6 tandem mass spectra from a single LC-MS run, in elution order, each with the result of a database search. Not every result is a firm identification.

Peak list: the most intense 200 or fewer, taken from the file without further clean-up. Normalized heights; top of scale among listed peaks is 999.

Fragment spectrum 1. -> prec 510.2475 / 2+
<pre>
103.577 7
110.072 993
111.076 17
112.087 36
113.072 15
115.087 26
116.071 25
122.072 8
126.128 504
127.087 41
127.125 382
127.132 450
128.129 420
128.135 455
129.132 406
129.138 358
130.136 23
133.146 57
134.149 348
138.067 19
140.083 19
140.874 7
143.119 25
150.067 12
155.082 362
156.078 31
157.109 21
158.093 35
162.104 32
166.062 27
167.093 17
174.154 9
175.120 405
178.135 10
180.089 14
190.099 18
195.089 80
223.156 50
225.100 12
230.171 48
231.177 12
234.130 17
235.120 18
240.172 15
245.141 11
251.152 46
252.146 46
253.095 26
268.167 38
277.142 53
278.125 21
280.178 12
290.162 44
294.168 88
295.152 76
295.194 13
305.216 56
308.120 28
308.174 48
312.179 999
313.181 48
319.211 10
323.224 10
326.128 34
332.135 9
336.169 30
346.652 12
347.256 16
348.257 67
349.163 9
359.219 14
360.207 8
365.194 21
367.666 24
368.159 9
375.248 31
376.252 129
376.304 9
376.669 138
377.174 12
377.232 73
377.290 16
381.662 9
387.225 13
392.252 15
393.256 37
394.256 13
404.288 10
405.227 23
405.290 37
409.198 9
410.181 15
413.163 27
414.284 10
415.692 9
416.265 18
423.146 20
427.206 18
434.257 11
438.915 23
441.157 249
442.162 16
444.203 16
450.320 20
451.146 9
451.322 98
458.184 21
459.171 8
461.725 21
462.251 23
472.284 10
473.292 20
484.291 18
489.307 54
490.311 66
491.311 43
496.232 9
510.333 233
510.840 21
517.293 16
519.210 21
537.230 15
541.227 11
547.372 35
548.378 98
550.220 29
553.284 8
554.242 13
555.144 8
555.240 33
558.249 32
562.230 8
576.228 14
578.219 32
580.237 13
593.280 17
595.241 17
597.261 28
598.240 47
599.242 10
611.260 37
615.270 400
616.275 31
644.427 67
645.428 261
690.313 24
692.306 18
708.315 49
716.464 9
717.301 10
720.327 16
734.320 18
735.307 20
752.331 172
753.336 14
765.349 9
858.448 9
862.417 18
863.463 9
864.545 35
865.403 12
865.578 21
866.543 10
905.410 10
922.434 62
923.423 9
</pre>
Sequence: PGLHGMDHR (very strong, 99%)
Precursor mass error: +3.7 ppm
Ion assignments: Imm-H 110.072, Imm-H iso1 111.076, Imm-R-NH3 112.087, a2+ 127.087, b2+ 155.082, y1-H2O+ 157.109, y1-NH3+ 158.093, int(HG-CO) 167.093, y1+ 175.120, int(HG) 195.089, int(LH-CO) 223.156, int(DH-CO) 225.100, a3+ 240.172, int(LH) 251.152, int(DH) 253.095, b3+ 268.167, y2-H2O+ 294.168, y2-NH3+ 295.152, int(GLH) 308.174, y2+ 312.179, y2+ iso1 313.181, int(HGM) 326.128, int(GLHG) 365.194, y6-H2O++ 367.666, y6-NH3++ 368.159, y6++ 376.669, y6++ iso1 377.174, a4+ 377.232, b4+ 405.227, y3-H2O+ 409.198, y3-NH3+ 410.181, y3+ 427.206, int(HGMD) 441.157, int(HGMD) iso1 442.162, y8++ 461.725, b5+ 462.251, y4-NH3+ 541.227, y4+ 558.249, y5-H2O+ 597.261, y5-NH3+ 598.240, y5-NH3+ iso1 599.242, y5+ 615.270, y5+ iso1 616.275, b7-H2O+ 690.313, b7+ 708.315, y6-H2O+ 734.320, y6-NH3+ 735.307, y6+ 752.331, y6+ iso1 753.336, y8-NH3+ 905.410, y8+ 922.434

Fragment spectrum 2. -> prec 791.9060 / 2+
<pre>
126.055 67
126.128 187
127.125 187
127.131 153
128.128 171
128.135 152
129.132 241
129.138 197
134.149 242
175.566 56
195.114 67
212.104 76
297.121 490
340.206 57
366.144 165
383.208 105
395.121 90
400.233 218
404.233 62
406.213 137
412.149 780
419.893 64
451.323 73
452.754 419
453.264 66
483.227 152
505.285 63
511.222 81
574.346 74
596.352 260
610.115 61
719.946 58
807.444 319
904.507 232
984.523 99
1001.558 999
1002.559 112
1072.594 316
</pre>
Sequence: Q[-17.0265]GQDVAPPPNPVPQR (very weak, 35%); else QGQ[-17.0265]DVAPPPNPVPQR (very weak, 35%)
The doubt is over which residue is modified.
Ion assignments, taking the likeliest candidate: int(PP) 195.114, int(PN) 212.104, b3+ 297.121, y3-NH3+ 383.208, b4-NH3+ 395.121, y3+ 400.233, y7++ 404.233, int(PPPN) 406.213, b4+ 412.149, y8++ 452.754, b5+ 511.222, y5+ 596.352, y7+ 807.444, y8+ 904.507, y9-NH3+ 984.523, y9+ 1001.558, y9+ iso1 1002.559, y10+ 1072.594

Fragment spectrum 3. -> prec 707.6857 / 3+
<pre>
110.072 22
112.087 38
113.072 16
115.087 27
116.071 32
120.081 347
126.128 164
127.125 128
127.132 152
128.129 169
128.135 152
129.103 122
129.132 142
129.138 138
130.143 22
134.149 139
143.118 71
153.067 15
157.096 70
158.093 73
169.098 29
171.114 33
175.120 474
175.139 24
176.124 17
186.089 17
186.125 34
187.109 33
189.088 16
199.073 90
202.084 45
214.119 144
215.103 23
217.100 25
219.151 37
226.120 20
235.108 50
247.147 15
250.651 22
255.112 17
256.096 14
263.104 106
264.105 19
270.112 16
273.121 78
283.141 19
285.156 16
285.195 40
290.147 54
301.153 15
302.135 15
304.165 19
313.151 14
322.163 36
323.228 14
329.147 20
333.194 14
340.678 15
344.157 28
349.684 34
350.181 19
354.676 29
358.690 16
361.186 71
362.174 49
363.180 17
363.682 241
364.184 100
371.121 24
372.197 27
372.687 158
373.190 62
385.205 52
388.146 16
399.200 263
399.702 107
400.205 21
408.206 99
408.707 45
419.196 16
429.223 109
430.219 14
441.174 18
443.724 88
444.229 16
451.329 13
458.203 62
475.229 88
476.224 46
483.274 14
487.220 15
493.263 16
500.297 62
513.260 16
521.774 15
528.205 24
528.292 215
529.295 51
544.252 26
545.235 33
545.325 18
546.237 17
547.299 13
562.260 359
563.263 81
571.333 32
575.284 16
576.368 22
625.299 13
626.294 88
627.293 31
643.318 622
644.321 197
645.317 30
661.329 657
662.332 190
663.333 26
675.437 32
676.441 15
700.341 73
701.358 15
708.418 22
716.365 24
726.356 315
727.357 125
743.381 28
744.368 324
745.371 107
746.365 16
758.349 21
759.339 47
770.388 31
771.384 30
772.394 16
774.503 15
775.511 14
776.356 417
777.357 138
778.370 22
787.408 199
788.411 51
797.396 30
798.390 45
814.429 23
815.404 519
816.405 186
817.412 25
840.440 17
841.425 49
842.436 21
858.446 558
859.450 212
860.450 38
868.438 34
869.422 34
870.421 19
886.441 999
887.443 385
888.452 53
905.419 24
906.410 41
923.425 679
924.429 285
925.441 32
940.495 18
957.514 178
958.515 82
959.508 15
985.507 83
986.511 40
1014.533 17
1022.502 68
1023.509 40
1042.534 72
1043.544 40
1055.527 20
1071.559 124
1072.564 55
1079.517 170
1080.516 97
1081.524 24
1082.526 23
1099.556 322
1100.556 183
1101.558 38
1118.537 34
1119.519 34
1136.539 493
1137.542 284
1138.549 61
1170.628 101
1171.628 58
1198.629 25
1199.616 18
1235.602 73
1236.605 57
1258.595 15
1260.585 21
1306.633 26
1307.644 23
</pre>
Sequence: RGTGGVDTAAVGGVFDVSNADR (strong, 90%)
Precursor mass error: +5.0 ppm
Ion assignments: Imm-R-NH3 112.087, Imm-F 120.081, int(GV-CO) 129.103, int(AV-CO) 143.118, int(GV) 157.096, b3++ 158.093, int(VS-H2O) 169.098, int(AV) 171.114, y1+ 175.120, y1+ iso1 176.124, int(NA) 186.089, int(VS) 187.109, int(SN) 202.084, int(GGV) 214.119, int(VD) 215.103, int(VF-CO) 219.151, int(FD-CO) 235.108, int(VF) 247.147, int(FD) 263.104, int(FD) iso1 264.105, y2-NH3+ 273.121, int(VSN-H2O) 283.141, int(AVGG) 285.156, y2+ 290.147, int(VSN) 301.153, int(DVS) 302.135, int(GVF) 304.165, b7++ 322.163, int(GGVD) 329.147, y3-NH3+ 344.157, y3+ 361.186, int(VFD) 362.174, int(VFD) iso1 363.180, b8-H2O++ 363.682, b8-H2O++ iso1 364.184, b4+ 372.197, b8++ 372.687, b8++ iso1 373.190, int(SNAD) 388.146, b9-H2O++ 399.200, b9-H2O++ iso1 399.702, b9-H2O++ iso2 400.205, b9++ 408.206, b9++ iso1 408.707, int(GVFD) 419.196, b5+ 429.223, b10++ 443.724, b10++ iso1 444.229, y4-NH3+ 458.203, y4+ 475.229, b11++ 493.263, a6+ 500.297, b12-NH3++ 513.260, b12++ 521.774, b6+ 528.292, b6+ iso1 529.295, y5-H2O+ 544.252, y5-NH3+ 545.235, y5-NH3+ iso1 546.237, y5+ 562.260, y5+ iso1 563.263, b7-NH3+ 626.294, b7-NH3+ iso1 627.293, b7+ 643.318, b7+ iso1 644.321, y13-NH3++ 645.317, y6+ 661.329, y6+ iso1 662.332, y6+ iso2 663.333, b8-H2O+ 726.356, b8-H2O+ iso1 727.357, b8+ 744.368, b8+ iso1 745.371, y7-H2O+ 758.349, y7+ 776.356, y7+ iso1 777.357, a9+ 787.408, a9+ iso1 788.411, b9-H2O+ 797.396, b9+ 815.404, b9+ iso1 816.405, b9+ iso2 817.412, a10+ 858.446, a10+ iso1 859.450, a10+ iso2 860.450, b10-H2O+ 868.438, b10-NH3+ 869.422, b10-NH3+ iso1 870.421, b10+ 886.441, b10+ iso1 887.443, b10+ iso2 888.452, y8-H2O+ 905.419, y8+ 923.425, y8+ iso1 924.429, y8+ iso2 925.441, a11+ 957.514, a11+ iso1 958.515, b11+ 985.507, b11+ iso1 986.511, a12+ 1014.533, y9+ 1022.502, y9+ iso1 1023.509, b12+ 1042.534, b12+ iso1 1043.544, a13+ 1071.559, a13+ iso1 1072.564, y10+ 1079.517, y10+ iso1 1080.516, y10+ iso2 1081.524, y10+ iso3 1082.526, b13+ 1099.556, b13+ iso1 1100.556, b13+ iso2 1101.558, y11-H2O+ 1118.537, y11-NH3+ 1119.519, y11+ 1136.539, y11+ iso1 1137.542, y11+ iso2 1138.549, a14+ 1170.628, a14+ iso1 1171.628, b14+ 1198.629, y12+ 1235.602, y12+ iso1 1236.605, y13+ 1306.633, y13+ iso1 1307.644

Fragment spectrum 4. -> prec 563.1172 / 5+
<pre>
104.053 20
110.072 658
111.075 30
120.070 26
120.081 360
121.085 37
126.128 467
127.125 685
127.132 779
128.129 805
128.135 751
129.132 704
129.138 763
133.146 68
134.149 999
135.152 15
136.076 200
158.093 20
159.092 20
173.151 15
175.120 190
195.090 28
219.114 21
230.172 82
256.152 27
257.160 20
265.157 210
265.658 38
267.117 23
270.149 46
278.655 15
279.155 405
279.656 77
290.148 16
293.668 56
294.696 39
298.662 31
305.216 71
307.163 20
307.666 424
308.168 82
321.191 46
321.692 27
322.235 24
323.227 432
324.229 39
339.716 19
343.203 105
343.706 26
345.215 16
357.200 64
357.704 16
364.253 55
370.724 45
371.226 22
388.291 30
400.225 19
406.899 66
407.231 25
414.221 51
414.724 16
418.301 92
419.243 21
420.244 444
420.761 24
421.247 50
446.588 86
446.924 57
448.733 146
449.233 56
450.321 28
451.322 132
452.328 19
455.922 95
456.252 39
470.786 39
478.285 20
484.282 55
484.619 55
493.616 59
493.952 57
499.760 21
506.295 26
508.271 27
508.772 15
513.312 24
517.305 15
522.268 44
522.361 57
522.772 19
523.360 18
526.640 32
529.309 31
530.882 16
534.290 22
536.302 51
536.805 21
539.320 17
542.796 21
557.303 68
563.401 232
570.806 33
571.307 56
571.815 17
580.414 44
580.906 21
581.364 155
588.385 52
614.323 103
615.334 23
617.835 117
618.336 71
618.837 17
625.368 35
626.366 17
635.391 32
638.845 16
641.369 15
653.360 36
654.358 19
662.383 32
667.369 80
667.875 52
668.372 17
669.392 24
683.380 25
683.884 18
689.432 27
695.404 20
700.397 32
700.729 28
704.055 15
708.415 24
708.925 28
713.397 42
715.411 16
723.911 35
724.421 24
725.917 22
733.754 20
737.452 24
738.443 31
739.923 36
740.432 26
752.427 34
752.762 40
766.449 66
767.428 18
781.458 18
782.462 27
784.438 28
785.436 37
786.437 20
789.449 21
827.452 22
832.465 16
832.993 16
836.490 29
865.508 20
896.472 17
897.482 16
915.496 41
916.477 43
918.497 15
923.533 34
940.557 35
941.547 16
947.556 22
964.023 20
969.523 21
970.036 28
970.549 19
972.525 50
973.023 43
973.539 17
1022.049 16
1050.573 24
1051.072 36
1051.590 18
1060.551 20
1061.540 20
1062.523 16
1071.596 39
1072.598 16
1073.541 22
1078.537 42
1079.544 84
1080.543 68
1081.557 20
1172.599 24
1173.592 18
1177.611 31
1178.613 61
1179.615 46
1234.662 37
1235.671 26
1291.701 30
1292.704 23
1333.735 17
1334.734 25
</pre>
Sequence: no confident match

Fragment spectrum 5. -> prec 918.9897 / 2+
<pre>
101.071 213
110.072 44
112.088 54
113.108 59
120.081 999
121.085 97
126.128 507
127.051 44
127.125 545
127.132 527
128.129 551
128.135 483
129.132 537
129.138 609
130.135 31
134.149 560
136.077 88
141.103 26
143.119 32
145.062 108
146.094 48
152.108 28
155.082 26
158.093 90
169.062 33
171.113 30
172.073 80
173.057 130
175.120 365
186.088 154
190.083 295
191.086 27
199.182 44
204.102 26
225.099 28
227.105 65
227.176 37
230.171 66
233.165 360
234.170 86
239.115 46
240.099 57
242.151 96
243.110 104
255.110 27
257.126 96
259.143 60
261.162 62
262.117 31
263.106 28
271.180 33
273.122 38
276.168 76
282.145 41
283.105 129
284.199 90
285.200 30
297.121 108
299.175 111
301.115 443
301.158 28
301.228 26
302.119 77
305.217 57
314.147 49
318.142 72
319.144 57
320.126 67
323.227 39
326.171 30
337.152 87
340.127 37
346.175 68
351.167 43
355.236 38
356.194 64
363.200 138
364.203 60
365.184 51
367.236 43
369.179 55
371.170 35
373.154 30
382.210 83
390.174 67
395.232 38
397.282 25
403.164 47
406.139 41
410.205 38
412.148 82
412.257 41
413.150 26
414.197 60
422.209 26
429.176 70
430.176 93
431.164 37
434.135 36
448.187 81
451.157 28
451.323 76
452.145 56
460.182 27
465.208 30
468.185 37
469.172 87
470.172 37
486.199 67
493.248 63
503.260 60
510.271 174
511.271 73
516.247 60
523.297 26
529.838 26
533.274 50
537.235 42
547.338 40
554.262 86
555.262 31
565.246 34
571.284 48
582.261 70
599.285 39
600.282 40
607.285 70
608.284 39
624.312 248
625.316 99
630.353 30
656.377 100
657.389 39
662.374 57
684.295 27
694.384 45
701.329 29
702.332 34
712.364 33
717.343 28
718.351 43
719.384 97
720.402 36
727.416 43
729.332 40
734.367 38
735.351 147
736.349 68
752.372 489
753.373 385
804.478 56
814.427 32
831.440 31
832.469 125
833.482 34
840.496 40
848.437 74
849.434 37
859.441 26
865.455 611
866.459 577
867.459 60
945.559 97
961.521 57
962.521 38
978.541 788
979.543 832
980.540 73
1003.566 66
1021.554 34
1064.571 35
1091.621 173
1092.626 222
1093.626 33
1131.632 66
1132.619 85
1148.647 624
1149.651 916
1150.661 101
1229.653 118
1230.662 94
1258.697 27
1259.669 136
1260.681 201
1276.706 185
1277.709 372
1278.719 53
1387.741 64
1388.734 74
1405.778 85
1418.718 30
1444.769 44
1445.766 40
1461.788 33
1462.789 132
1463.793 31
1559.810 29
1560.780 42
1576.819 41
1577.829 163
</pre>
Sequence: LFN[+0.9840]GQQGIIIQNFSTR (strong, 90%); else LFNGQ[+0.9840]QGIIIQNFSTR (very weak, 5%)
The doubt is over which residue is modified.
Precursor mass error: +6.4 ppm
Ion assignments, taking the likeliest candidate: Imm-Q 101.071, Imm-R-NH3 112.088, Imm-F 120.081, Imm-F iso1 121.085, y1-NH3+ 158.093, y1+ 175.120, a2+ 233.165, a2+ iso1 234.170, y2-NH3+ 259.143, b2+ 261.162, y2+ 276.168, int(GII) 284.199, int(GII) iso1 285.200, int(QGI) 299.175, int(N[+0.9840]GQ) 301.115, int(N[+0.9840]GQ) iso1 302.119, int(GQQ) 314.147, int(FN[+0.9840]G) 320.126, y3-NH3+ 346.175, int(IIQ) 355.236, int(IQN) 356.194, y3+ 363.200, y3+ iso1 364.203, int(GQQG) 371.170, int(GIII) 397.282, int(QGII) 412.257, int(N[+0.9840]GQQ) 429.176, int(FN[+0.9840]GQ) 448.187, y4-NH3+ 493.248, int(IQNF) 503.260, y4+ 510.271, y4+ iso1 511.271, y5-NH3+ 607.285, y5-NH3+ iso1 608.284, y5+ 624.312, y5+ iso1 625.316, y6-H2O+ 734.367, y6-NH3+ 735.351, y6-NH3+ iso1 736.349, y6+ 752.372, y6+ iso1 753.373, a8+ 831.440, y7-NH3+ 848.437, y7-NH3+ iso1 849.434, b8+ 859.441, y7+ 865.455, y7+ iso1 866.459, y7+ iso2 867.459, y8-NH3+ 961.521, y8-NH3+ iso1 962.521, y8+ 978.541, y8+ iso1 979.543, y8+ iso2 980.540, y9+ 1091.621, y9+ iso1 1092.626, y9+ iso2 1093.626, y10+ 1148.647, y11-H2O+ 1258.697, y11-NH3+ 1259.669, y11-NH3+ iso1 1260.681, y11+ 1276.706, y12-NH3+ 1387.741, y12-NH3+ iso1 1388.734, y13-NH3+ 1444.769, y13-NH3+ iso1 1445.766, y13+ 1461.788, y14+ 1576.819

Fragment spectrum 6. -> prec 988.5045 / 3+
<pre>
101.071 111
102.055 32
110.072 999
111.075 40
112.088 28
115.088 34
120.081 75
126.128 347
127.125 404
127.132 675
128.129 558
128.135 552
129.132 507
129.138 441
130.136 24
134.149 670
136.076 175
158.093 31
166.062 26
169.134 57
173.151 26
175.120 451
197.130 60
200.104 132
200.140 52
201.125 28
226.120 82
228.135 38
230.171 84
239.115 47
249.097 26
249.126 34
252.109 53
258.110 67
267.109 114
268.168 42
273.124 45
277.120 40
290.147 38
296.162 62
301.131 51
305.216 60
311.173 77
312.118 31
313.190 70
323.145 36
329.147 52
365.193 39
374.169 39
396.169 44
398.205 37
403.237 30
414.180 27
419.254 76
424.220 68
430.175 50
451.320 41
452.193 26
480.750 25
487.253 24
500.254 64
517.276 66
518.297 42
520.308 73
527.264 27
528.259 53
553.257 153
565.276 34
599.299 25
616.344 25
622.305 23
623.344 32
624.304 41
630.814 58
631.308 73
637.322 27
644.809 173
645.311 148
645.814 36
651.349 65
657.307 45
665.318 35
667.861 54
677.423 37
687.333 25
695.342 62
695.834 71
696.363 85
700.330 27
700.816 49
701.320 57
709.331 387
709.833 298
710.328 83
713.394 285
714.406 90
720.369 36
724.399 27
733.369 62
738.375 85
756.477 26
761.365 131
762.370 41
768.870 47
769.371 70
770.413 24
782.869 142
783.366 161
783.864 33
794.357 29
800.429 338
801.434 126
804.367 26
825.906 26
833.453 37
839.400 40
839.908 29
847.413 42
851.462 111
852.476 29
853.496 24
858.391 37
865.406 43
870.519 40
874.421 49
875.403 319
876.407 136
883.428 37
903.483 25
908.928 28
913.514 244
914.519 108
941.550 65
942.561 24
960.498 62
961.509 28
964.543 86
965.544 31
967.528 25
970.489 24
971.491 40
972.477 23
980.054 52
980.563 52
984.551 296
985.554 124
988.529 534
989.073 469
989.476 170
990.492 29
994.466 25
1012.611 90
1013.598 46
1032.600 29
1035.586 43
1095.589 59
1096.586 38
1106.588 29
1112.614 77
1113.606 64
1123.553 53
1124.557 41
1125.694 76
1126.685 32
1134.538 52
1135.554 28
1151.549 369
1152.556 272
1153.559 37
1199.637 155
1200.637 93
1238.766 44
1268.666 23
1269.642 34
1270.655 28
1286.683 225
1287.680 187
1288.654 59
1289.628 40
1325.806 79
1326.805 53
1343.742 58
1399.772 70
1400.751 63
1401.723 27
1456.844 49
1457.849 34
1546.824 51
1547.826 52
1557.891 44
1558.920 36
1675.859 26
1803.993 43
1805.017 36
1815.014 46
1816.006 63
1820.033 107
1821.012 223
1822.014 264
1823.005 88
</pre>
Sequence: QLAQ[-17.0265]EAHNIYHEFLSSQALSPVNIDR (very weak, 20%); else QLAQEAHN[-17.0265]IYHEFLSSQALSPVNIDR (very weak, 10%)
The doubt is over which residue is modified.
Ion assignments, taking the likeliest candidate: a1+ 101.071, Imm-E 102.055, Imm-H 110.072, Imm-H iso1 111.075, Imm-R-NH3 112.088, Imm-F 120.081, Imm-Y 136.076, y1-NH3+ 158.093, int(PV-CO) 169.134, y1+ 175.120, int(PV) 197.130, int(QA) 200.104, int(NI-CO) 200.140, int(LS) 201.125, int(NI) 228.135, int(HE-CO) 239.115, int(HE-H2O) 249.097, int(EF-CO) 249.126, int(HN) 252.109, int(HE) 267.109, y2-NH3+ 273.124, int(EF) 277.120, y2+ 290.147, b3-NH3+ 296.162, int(YH) 301.131, int(PVN) 311.173, int(AQ[-17.0265]E) 312.118, b3+ 313.190, int(AHN) 323.145, int(HNI) 365.193, int(SSQA) 374.169, int(HEF-H2O) 396.169, int(SPVN) 398.205, y3+ 403.237, int(HEF) 414.180, b4+ 424.220, int(YHE) 430.175, int(EAHN) 452.193, y4-NH3+ 500.254, y4+ 517.276, int(HEFL) 527.264, int(HNIY) 528.259, b5+ 553.257, y5+ 616.344, b6+ 624.304, b11++ 644.809, b11++ iso1 645.311, b11++ iso2 645.814, y6-NH3+ 696.363, b12-H2O++ 700.330, b12-NH3++ 700.816, b12-NH3++ iso1 701.320, b12++ 709.331, b12++ iso1 709.833, b12++ iso2 710.328, y6+ 713.394, a7+ 733.369, b7+ 761.365, b7+ iso1 762.370, b13++ 782.869, b13++ iso1 783.366, b13++ iso2 783.864, y7+ 800.429, y7+ iso1 801.434, b14++ 839.400, b14++ iso1 839.908, a8+ 847.413, b8-NH3+ 858.391, b15-NH3++ 874.421, b8+ 875.403, b8+ iso1 876.407, y8+ 913.514, y8+ iso1 914.519, y9-NH3+ 967.528, b9-H2O+ 970.489, y9+ 984.551, y9+ iso1 985.554, y10-NH3+ 1095.589, y10-NH3+ iso1 1096.586, y10+ 1112.614, a10+ 1123.553, a10+ iso1 1124.557, b10-NH3+ 1134.538, b10+ 1151.549, b10+ iso1 1152.556, b10+ iso2 1153.559, y11+ 1199.637, y11+ iso1 1200.637, y12-H2O+ 1268.666, y12-NH3+ 1269.642, y12-NH3+ iso1 1270.655, y12+ 1286.683, y12+ iso1 1287.680, y13+ 1399.772, y14+ 1546.824, y14+ iso1 1547.826, y15+ 1675.859

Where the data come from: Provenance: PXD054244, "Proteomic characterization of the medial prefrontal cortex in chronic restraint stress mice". The sample comes from Mus musculus. The sample: material: medial prefrontal cortex. The sample was digested using trypsin. The measurements were made on Orbitrap Fusion Lumos.